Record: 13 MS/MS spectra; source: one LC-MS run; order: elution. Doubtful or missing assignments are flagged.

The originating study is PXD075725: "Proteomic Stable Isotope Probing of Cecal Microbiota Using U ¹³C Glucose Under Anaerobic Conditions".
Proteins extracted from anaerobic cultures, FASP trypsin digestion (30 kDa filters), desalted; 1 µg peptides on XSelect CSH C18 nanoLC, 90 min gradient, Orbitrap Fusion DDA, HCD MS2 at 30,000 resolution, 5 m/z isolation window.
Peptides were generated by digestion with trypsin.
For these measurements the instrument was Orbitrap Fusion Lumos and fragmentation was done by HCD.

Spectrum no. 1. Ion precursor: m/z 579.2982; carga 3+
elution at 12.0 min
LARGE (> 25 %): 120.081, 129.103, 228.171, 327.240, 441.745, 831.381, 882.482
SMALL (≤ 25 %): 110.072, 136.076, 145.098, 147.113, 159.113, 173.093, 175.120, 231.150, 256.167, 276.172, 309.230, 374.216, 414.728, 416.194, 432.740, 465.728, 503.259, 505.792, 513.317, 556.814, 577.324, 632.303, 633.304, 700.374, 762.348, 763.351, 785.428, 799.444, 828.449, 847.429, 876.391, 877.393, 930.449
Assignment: HMKPTQANPDGGIIEK
Estimated confidence: 60%
Observed mass: 1734.873 Da
Fragment assignments:
- 147.113: y1 +K
- 828.449: y8
- 414.728: y8++
- 503.259: b9++
- 129.103: y1-H2O
- 110.072: imm H

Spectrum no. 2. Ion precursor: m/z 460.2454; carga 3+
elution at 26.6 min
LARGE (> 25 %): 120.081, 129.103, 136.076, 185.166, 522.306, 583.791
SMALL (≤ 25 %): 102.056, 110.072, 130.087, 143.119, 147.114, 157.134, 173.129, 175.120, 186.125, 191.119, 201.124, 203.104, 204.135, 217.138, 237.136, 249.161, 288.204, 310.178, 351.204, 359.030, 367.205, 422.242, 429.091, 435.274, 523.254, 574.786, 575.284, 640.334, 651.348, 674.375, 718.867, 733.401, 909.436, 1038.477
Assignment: VIKEEEESFLR
Estimated confidence: 99%
PTMs: none
Elemental formula: C61H99N15O21
Calculated mass: 1377.7140 Da
Intensity explained: 39%
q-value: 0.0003
Observed mass: 1377.714 Da
Fragment assignments:
- 175.120: y1 +R
- 288.204: y2 +L
- 435.274: y3 +F
- 522.306: y4 +S
- 651.348: y5 +E
- 909.436: y7 +EE
- 1038.477: y8 +E
- 583.791: y9++ +K
- 640.334: y10++ +I
- 574.786: y9-H2O++
- 575.284: y9-NH3++
- 185.166: a2
- 102.056: imm E
- 120.081: imm F

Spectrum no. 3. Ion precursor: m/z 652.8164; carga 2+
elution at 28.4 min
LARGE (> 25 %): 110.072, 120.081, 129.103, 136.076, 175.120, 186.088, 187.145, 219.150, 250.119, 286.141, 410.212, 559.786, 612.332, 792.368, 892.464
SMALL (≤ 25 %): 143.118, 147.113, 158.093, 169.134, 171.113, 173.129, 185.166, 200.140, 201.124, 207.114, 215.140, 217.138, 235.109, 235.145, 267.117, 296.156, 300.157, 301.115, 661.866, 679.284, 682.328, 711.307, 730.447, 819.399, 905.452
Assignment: NADVLIC[Carbamidomethyl]DTAGR
Estimated confidence: 99%
PTMs: carbamidomethylation on C7
Elemental formula: C52H89N17O20S
Calculated mass: 1303.6190 Da
Intensity explained: 17%
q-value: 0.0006
Observed mass: 1303.618 Da
Fragment assignments:
- 175.120: y1 +R
- 679.284: y6
- 792.368: y7 +I
- 905.452: y8 +L
- 186.088: b2 +NA
- 301.115: b3 +D
- 158.093: a2

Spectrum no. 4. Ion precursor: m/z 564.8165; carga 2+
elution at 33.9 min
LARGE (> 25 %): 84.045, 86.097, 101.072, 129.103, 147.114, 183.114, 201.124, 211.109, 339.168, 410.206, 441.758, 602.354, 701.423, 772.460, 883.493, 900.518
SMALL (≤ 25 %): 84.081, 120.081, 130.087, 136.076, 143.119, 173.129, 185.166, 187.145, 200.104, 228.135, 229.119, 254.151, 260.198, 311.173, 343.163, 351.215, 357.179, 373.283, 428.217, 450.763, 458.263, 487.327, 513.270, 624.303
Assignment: EVQAVDNILK
Estimated confidence: 99%
PTMs: none
Elemental formula: C49H85N13O17
Calculated mass: 1127.6186 Da
Intensity explained: 85%
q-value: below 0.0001
Observed mass: 1127.618 Da
Fragment assignments:
- 147.114: y1 +K
- 260.198: y2 +L
- 373.283: y3 +I
- 487.327: y4 +N
- 602.354: y5 +D
- 701.423: y6 +V
- 351.215: y6++
- 772.460: y7 +A
- 900.518: y8 +Q
- 450.763: y8++
- 229.119: b2 +EV
- 357.179: b3 +Q
- 428.217: b4 +A
- 129.103: y1-H2O
- 130.087: y1-NH3
- 883.493: y8-NH3
- 441.758: y8-H2O++
- 211.109: b2-H2O
- 339.168: b3-H2O
- 410.206: b4-H2O
- 624.303: b6-H2O
- 201.124: a2
- 200.104: int. QA
- 228.135: int. VQ
- 343.163: int. DNI
- 84.045: imm E-H2O
- 84.081: imm K-NH3
- 86.097: imm L/I
- 101.072: imm Q

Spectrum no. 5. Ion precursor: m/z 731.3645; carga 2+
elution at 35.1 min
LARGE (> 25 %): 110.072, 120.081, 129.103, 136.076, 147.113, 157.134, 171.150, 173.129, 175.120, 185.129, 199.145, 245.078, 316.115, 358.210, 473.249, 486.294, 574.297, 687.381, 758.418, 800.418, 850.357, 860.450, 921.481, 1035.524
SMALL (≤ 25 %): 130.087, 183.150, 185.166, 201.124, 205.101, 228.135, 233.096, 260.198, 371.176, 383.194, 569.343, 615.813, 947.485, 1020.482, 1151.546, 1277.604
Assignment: AIADGSFAENPEIK
Estimated confidence: 90%
PTMs: none
Elemental formula: C64H100N16O23
Calculated mass: 1460.7147 Da
Intensity explained: 31%
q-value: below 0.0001
Observed mass: 1460.714 Da
Fragment assignments:
- 147.113: y1 +K
- 260.198: y2 +I
- 486.294: y4 +PE
- 800.418: y7 +AEN
- 947.485: y8 +F
- 1277.604: y12
- 185.129: b2 +AI
- 129.103: y1-H2O
- 130.087: y1-NH3
- 157.134: a2
- 120.081: imm F
Likely interfering peptide: EDAINYAITGPSGR/2 at m/z 732.36, with y1 175.120, b2 245.078, b3 316.115, y5 473.249, y6 574.297, y7 687.381, y8 758.418, y9 921.481, y10 1035.524

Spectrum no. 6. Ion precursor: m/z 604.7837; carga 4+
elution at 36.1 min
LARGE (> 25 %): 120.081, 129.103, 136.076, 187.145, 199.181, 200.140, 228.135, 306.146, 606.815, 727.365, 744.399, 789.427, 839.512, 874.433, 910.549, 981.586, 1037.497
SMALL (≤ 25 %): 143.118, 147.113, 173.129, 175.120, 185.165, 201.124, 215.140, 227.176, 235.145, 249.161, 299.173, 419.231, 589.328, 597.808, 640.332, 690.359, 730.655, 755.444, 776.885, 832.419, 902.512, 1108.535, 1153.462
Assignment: IIGDNTDKYC[Carbamidomethyl]QAYFSYDSKK
Estimated confidence: 90%
PTMs: carbamidomethylation on C10
Elemental formula: C107H158N26O36S
Calculated mass: 2415.1053 Da
Intensity explained: 42%
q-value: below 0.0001
Observed mass: 2415.106 Da
Fragment assignments:
- 147.113: y1 +K
- 640.332: y5
- 727.365: y6 +S
- 874.433: y7 +F
- 1037.497: y8 +Y
- 1108.535: y9 +A
- 730.655: y18+++
- 227.176: b2 +II
- 129.103: y1-H2O
- 199.181: a2
- 120.081: imm F
- 136.076: imm Y
Likely interfering peptide: NLAAGANPIVLR/2 at m/z 604.86, with y1 175.120, b2 228.135, b3 299.173, y8 839.512, y9 910.549, y10 981.586

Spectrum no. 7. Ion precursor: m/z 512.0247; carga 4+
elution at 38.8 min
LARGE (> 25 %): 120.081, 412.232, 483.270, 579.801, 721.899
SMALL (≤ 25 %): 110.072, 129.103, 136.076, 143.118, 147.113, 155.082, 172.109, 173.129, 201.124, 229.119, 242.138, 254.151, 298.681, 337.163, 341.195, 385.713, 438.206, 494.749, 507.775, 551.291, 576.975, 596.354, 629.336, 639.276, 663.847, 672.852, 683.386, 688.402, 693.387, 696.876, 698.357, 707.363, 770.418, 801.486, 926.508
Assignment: QAVENDVHILGVSSLAAGHK
Estimated confidence: 90%
PTMs: none
Elemental formula: C88H145N27O29
Calculated mass: 2044.0702 Da
Intensity explained: 64%
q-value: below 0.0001
Observed mass: 2044.070 Da
Fragment assignments:
- 147.113: y1 +K
- 341.195: y3 +GH
- 412.232: y4 +A
- 483.270: y5 +A
- 242.138: y5++
- 596.354: y6 +L
- 298.681: y6++
- 683.386: y7 +S
- 770.418: y8 +S
- 385.713: y8++
- 926.508: y10 +GV
- 129.103: y1-H2O
- 639.276: b6-H2O
- 438.206: b8-H2O++
- 494.749: b9-H2O++
- 551.291: b10-H2O++
- 579.801: b11-H2O++
- 629.336: b12-H2O++
- 672.852: b13-H2O++
- 172.109: a2
- 507.775: precursor-NH3++++
- 173.129: int. SL-CO
- 201.124: int. SL
- 229.119: int. VE
- 337.163: int. AAGH
- 110.072: imm H

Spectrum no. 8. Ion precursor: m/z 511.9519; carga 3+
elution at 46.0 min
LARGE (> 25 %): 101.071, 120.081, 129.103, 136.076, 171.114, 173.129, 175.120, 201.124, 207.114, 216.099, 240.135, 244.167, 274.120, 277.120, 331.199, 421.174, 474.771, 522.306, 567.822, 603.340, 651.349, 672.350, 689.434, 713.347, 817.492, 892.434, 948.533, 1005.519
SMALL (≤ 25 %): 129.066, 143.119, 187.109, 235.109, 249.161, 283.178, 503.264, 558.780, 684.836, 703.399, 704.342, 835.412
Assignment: GASLASVMGATLATKR
Estimated confidence: 99%
PTMs: none
Elemental formula: C64H116N20O21S
Calculated mass: 1532.8345 Da
Intensity explained: 30%
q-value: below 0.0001
Observed mass: 1532.834 Da
Fragment assignments:
- 175.120: y1 +R
- 689.434: y6
- 817.492: y8 +GA
- 948.533: y9 +M
- 474.771: y9++
- 567.822: y11++ +SV
- 603.340: y12++ +A
- 703.399: y14++ +SL
- 129.066: b2 +GA
- 216.099: b3 +S
- 101.071: a2

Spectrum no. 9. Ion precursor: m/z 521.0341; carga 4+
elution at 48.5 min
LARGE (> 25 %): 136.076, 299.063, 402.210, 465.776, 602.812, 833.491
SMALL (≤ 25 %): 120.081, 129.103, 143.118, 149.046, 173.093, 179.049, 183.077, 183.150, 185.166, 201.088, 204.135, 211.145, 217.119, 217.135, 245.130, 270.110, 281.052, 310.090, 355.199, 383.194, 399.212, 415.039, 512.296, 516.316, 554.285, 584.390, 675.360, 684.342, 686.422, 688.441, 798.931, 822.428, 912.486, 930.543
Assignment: GINTVDSFDIHGQIPALRK
Estimated confidence: 60%
Observed mass: 2080.107 Da
Fragment assignments:
- 584.390: y5
- 798.931: y14++
- 675.360: y18+++
- 129.103: y1-H2O
- 143.118: a2
- 120.081: imm F

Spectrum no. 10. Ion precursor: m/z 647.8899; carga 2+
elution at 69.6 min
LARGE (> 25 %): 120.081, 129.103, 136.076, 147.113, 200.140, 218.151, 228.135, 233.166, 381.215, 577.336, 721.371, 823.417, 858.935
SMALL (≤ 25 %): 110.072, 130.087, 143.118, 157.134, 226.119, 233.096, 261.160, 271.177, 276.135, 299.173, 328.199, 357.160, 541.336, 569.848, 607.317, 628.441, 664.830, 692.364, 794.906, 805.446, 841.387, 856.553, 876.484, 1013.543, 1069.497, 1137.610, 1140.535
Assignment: GVGPQDIAIAIIK
Estimated confidence: 90%
PTMs: none
Elemental formula: C59H103N15O17
Calculated mass: 1293.7656 Da
Intensity explained: 14%
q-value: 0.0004
Observed mass: 1293.765 Da
Fragment assignments:
- 147.113: y1 +K
- 628.441: y6
- 856.553: y8 +DI
- 541.336: y10++ +PQ
- 569.848: y11++ +G
- 130.087: y1-NH3
- 129.103: a2
Likely interfering peptide: GGIAGFIDAEHALDPVYAK/3 at m/z 648.67, with y2 218.151, b3 228.135, b4 299.173, y3 381.215, y5 577.336, y6 692.364, y7 805.446, y8 876.484, y9 1013.543

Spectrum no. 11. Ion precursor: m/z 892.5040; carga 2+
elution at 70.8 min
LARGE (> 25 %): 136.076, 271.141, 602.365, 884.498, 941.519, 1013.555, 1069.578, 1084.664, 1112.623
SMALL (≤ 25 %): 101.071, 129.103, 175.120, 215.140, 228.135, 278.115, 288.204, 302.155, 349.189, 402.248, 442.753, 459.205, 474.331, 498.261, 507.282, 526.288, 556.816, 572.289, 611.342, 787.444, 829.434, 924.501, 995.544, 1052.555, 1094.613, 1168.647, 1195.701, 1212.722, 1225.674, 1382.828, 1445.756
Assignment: AAQMGLQPSDVVILTIK
Estimated confidence: 90%
PTMs: none
Elemental formula: C79H138N20O24S
Calculated mass: 1782.9914 Da
Intensity explained: 29%
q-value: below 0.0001
Observed mass: 1782.993 Da
Fragment assignments:
- 474.331: y4
- 1084.664: y10
- 1212.722: y11 +Q
- 1382.828: y13 +GL
- 271.141: b3 +AAQ
- 459.205: b5 +MG
- 572.289: b6 +L
- 129.103: y1-H2O
- 1195.701: y11-NH3
- 302.155: int. MGL
- 498.261: int. PSDVV
- 611.342: int. PSDVVI
- 101.071: imm Q

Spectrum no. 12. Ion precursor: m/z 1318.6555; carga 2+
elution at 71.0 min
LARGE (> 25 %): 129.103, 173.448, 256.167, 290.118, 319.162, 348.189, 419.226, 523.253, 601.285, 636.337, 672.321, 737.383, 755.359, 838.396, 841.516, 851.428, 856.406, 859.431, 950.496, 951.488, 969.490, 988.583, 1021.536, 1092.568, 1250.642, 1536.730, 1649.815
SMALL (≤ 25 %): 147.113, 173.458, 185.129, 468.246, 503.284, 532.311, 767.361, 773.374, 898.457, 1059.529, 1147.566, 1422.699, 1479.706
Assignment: ALAETDATTIIGGGDSAAAVNTLGFGDK
Estimated confidence: 99%
PTMs: none
Elemental formula: C112H182N30O43
Calculated mass: 2635.2977 Da
Intensity explained: 65%
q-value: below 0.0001
Observed mass: 2635.296 Da
Fragment assignments:
- 147.113: y1 +K
- 319.162: y3 +GD
- 523.253: y5 +GF
- 636.337: y6 +L
- 737.383: y7 +T
- 851.428: y8 +N
- 950.496: y9 +V
- 1021.536: y10 +A
- 1092.568: y11 +A
- 1250.642: y13 +SA
- 1422.699: y15 +GD
- 1479.706: y16 +G
- 1536.730: y17 +G
- 1649.815: y18 +I
- 185.129: b2 +AL
- 256.167: b3 +A
- 601.285: b6 +ETD
- 672.321: b7 +A
- 773.374: b8 +T
- 129.103: y1-H2O
- 468.246: b5-H2O
- 755.359: b8-H2O
- 856.406: b9-H2O
- 969.490: b10-H2O

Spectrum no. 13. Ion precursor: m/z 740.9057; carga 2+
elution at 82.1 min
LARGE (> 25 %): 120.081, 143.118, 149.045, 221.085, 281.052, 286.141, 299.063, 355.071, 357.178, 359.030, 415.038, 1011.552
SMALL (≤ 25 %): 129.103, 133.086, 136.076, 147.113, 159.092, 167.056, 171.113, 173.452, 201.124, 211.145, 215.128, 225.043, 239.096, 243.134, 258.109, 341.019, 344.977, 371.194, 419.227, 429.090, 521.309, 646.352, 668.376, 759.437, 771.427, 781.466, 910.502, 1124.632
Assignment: VADAITEIFNLFK
Estimated confidence: 99%
PTMs: none
Elemental formula: C70H109N15O20
Calculated mass: 1479.7973 Da
Intensity explained: 33%
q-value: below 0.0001
Observed mass: 1479.797 Da
Fragment assignments:
- 147.113: y1 +K
- 521.309: y4 +NLF
- 668.376: y5 +F
- 781.466: y6 +I
- 910.502: y7 +E
- 1011.552: y8 +T
- 1124.632: y9 +I
- 171.113: b2 +VA
- 286.141: b3 +D
- 357.178: b4 +A
- 129.103: y1-H2O
- 143.118: a2
- 258.109: int. ADA
- 371.194: int. ADAI
- 120.081: imm F